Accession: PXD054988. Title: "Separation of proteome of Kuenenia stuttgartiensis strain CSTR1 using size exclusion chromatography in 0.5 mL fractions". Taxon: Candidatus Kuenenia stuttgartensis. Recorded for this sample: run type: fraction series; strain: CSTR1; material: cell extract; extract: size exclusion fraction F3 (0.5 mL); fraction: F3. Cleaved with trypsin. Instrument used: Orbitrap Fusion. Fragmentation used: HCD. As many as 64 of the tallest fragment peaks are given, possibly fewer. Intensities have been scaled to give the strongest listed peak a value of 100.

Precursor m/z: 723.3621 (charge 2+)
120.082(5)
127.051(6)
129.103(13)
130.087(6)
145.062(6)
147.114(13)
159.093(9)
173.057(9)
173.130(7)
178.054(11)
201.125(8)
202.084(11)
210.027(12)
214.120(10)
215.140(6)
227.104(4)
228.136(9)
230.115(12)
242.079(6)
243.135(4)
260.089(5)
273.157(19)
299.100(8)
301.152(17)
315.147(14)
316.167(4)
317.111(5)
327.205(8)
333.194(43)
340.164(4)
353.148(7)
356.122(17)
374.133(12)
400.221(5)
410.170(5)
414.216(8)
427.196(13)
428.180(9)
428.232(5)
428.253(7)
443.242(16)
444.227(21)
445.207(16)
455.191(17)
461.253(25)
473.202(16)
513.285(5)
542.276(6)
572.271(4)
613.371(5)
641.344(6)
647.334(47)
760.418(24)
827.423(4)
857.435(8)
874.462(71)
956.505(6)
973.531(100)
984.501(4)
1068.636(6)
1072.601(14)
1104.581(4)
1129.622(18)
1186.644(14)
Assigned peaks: 129.103 is y1-H2O, 130.087 is y1-NH3, 145.062 is a2, 147.114 is y1, 159.093 is immonium W, 173.057 is b2, 202.084 is int(SGG), 214.120 is int(VN), 228.136 is int(NL), 242.079 is b3-H2O, 260.089 is b3, 299.100 is b4-H2O, 301.152 is int(SGGV), 315.147 is int(WQ), 316.167 is y2-NH3, 317.111 is b4, 327.205 is int(VNL), 333.194 is y2, 356.122 is b5-H2O, 374.133 is b5, 414.216 is int(NLW), 428.232 is int(LWQ), 443.242 is y3-H2O, 444.227 is y3-NH3, 445.207 is a6, 455.191 is b6-H2O, 461.253 is y3, 473.202 is b6, 513.285 is int(VNLW), 542.276 is int(NLWQ), 572.271 is b7, 647.334 is y4, 760.418 is y5, 857.435 is y6-NH3, 874.462 is y6, 956.505 is y7-NH3, 973.531 is y7, 1072.601 is y8, 1129.622 is y9, 1186.644 is y10
Shortlist: {"GDSGGVVNLWQWK": "secure, 99%"}
PTMs: none
Elemental formula: C66H96N18O19
Peptide ends: one end was not made by the enzyme
Order taken from the database: G1-D2